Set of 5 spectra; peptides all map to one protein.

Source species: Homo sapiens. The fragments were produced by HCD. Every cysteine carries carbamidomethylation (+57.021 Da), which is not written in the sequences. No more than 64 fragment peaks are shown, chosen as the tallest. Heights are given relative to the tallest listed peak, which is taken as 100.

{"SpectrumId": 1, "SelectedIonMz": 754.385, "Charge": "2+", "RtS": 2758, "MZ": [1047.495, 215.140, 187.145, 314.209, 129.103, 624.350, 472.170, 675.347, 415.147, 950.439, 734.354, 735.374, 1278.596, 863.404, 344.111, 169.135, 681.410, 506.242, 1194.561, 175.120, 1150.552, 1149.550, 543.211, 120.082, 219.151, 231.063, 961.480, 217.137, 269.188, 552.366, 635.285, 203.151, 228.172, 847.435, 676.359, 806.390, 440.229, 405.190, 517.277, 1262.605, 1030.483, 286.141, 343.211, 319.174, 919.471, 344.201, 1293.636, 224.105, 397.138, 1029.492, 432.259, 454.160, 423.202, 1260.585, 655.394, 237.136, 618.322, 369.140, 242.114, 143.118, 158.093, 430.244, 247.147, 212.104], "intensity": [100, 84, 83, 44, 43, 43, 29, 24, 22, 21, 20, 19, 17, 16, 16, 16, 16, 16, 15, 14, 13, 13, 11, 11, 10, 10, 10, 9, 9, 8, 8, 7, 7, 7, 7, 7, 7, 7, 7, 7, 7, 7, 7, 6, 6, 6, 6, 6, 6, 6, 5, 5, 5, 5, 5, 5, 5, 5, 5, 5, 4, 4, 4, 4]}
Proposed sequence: TIVFPSGMGTSSPAR [confident]
Ion assignments:
120.082 → imm(F)
158.093 → y(1)-NH3
175.120 → y(1)
187.145 → a(2)
215.140 → b(2)
219.151 → int(VF-CO)
224.105 → int(PSG-H2O)
242.114 → int(PSG)
247.147 → int(VF)
314.209 → b(3)
343.211 → y(3)
344.201 → int(VFP)
423.202 → y(9)-H2O++
430.244 → y(4)
517.277 → y(5)
618.322 → y(6)
675.347 → y(7)
806.390 → y(8)
863.404 → y(9)
950.439 → y(10)
1029.492 → y(11)-H2O
1047.495 → y(11)
1194.561 → y(12)
1262.605 → b(13)
1293.636 → y(13)

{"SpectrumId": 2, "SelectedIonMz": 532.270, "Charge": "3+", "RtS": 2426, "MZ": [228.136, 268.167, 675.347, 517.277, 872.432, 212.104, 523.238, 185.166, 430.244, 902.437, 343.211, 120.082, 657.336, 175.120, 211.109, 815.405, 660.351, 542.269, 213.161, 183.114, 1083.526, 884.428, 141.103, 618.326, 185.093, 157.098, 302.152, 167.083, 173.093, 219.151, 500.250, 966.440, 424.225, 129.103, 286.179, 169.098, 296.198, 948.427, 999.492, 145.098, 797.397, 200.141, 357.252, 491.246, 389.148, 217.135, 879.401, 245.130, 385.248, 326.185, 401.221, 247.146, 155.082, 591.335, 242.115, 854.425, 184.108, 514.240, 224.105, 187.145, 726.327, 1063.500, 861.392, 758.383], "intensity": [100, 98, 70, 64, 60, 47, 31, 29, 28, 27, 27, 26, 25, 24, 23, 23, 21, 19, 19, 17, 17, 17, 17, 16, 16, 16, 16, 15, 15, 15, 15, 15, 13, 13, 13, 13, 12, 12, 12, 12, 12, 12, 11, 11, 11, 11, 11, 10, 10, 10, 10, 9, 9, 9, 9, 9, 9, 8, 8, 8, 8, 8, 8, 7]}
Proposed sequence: ATIVFPSGM(+15.99)GTSSPAR [confident]
Ion assignments:
120.082 → imm(F)
141.103 → int(PA-CO)
145.098 → a(2)
155.082 → b(2)-H2O
157.098 → int(PS-CO)
167.083 → int(PS-H2O)
169.098 → int(PA)
173.093 → b(2)
175.120 → y(1)
185.093 → int(PS)
185.166 → int(IV-CO)
213.161 → int(IV)
217.135 → int(FP-CO)
219.151 → int(VF-CO)
224.105 → int(PSG-H2O)
242.115 → int(PSG)
245.130 → int(FP)
247.146 → int(VF)
268.167 → b(3)-H2O
286.179 → b(3)
326.185 → y(3)-NH3
343.211 → y(3)
357.252 → a(4)
385.248 → b(4)
430.244 → y(4)
500.250 → y(5)-NH3
517.277 → y(5)
618.326 → y(6)
657.336 → y(7)-H2O
675.347 → y(7)
758.383 → y(8)-CH4SO
815.405 → y(9)-CH4SO
861.392 → y(9)-H2O
879.401 → y(9)
902.437 → y(10)-CH4SO
948.427 → y(10)-H2O
966.440 → y(10)
999.492 → y(11)-CH4SO
1063.500 → y(11)

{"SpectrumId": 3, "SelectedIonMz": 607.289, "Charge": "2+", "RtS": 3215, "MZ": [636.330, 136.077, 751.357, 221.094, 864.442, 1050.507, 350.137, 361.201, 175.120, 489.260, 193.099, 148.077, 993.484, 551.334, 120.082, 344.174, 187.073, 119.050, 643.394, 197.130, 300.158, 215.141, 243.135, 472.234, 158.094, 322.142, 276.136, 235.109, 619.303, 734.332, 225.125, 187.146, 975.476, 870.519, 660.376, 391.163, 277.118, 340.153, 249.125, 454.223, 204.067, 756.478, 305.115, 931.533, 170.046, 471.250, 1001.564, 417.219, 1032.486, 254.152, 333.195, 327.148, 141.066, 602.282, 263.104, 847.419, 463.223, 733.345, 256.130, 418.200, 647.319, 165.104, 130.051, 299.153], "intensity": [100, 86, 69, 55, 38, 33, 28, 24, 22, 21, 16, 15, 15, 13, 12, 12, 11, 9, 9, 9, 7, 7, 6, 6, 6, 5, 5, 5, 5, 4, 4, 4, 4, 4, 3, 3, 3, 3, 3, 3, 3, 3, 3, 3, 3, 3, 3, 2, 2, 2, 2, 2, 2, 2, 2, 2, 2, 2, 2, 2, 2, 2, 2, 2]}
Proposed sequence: YGELDFQWR [confident]
Ion assignments:
120.082 → imm(F)
136.077 → imm(Y)
158.094 → y(1)-NH3
175.120 → y(1)
187.073 → int(GE)
193.099 → a(2)
215.141 → int(EL-CO)
221.094 → b(2)
225.125 → int(EL-H2O)
235.109 → int(DF-CO)
243.135 → int(EL)
263.104 → int(DF)
276.136 → int(FQ)
300.158 → int(GEL)
322.142 → a(3)
344.174 → y(2)-NH3
350.137 → b(3)
361.201 → y(2)
391.163 → int(DFQ)
463.223 → b(4)
471.250 → y(3)-H2O
472.234 → y(3)-NH3
489.260 → y(3)
619.303 → y(4)-NH3
636.330 → y(4)
733.345 → y(5)-H2O
734.332 → y(5)-NH3
751.357 → y(5)
847.419 → y(6)-NH3
864.442 → y(6)
975.476 → y(7)-H2O
993.484 → y(7)
1050.507 → y(8)

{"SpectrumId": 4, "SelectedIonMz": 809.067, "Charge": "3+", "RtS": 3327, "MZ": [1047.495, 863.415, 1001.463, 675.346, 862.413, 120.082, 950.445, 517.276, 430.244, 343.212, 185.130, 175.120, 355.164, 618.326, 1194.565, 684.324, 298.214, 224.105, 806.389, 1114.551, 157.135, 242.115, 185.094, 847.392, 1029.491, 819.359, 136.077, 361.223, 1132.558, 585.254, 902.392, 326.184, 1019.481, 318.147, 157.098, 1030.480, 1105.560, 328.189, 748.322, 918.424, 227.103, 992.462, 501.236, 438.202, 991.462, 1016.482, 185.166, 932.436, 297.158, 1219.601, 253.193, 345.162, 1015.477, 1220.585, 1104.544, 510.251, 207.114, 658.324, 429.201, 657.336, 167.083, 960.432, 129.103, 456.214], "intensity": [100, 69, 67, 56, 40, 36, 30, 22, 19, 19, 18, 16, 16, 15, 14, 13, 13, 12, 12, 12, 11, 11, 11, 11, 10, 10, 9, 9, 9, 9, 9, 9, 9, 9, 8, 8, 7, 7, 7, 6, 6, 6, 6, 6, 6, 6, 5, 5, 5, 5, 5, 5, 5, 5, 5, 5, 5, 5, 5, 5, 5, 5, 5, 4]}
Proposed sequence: VPEQTEYATIVFPSGMGTSSPAR [confident]
Ion assignments:
120.082 → imm(F)
136.077 → imm(Y)
157.098 → int(PS-CO)
167.083 → int(PS-H2O)
175.120 → y(1)
185.094 → int(PS)
207.114 → y(4)-NH3++
224.105 → int(PSG-H2O)
227.103 → int(PE)
242.115 → int(PSG)
326.184 → y(3)-NH3
343.212 → y(3)
355.164 → int(PEQ)
430.244 → y(4)
456.214 → int(PEQT)
517.276 → y(5)
585.254 → int(PEQTE)
618.326 → y(6)
657.336 → y(7)-H2O
658.324 → y(7)-NH3
675.346 → y(7)
684.324 → b(6)
748.322 → int(PEQTEY)
806.389 → y(8)
847.392 → b(7)
863.415 → y(9)
918.424 → b(8)
932.436 → y(10)-H2O
950.445 → y(10)
1001.463 → b(9)-H2O
1019.481 → b(9)
1029.491 → y(11)-H2O
1030.480 → y(11)-NH3
1047.495 → y(11)
1114.551 → b(10)-H2O
1132.558 → b(10)
1194.565 → y(12)

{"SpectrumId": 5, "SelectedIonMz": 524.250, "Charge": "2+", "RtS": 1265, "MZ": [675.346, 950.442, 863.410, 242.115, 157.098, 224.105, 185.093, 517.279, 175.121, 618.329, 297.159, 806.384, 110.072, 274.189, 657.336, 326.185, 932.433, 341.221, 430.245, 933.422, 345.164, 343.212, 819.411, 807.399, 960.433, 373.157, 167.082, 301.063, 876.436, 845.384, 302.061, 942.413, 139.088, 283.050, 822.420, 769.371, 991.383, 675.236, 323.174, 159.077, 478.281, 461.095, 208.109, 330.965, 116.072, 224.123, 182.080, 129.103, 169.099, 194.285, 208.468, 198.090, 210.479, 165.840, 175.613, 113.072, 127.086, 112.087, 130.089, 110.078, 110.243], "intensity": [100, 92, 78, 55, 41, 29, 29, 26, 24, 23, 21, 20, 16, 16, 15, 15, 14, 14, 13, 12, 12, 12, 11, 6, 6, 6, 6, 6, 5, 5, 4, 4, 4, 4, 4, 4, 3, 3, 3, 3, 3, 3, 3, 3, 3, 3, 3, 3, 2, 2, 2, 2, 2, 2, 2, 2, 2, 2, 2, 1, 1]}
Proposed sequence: PSGMGTSSPAR [confident]
Ion assignments:
112.087 → imm(R-NH3)
157.098 → a(2)
159.077 → int(GT)
167.082 → b(2)-H2O
169.099 → int(PA)
175.121 → y(1)
185.093 → b(2)
224.105 → b(3)-H2O
242.115 → b(3)
326.185 → y(3)-NH3
343.212 → y(3)
345.164 → a(4)
373.157 → b(4)
430.245 → y(4)
517.279 → y(5)
618.329 → y(6)
657.336 → y(7)-H2O
675.346 → y(7)
806.384 → y(8)
863.410 → y(9)
932.433 → y(10)-H2O
933.422 → y(10)-NH3
950.442 → y(10)

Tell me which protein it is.
Programmed cell death protein 1 (PDCD1, Q15116).

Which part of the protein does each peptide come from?
YGELDFQWR (223-231), VPEQTEYATIVFPSGMGTSSPAR (242-264), ATIVFPSGMGTSSPAR (249-264), TIVFPSGMGTSSPAR (250-264), PSGMGTSSPAR (254-264).

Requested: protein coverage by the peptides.
Coverage: 32 of 288 residues, 11%.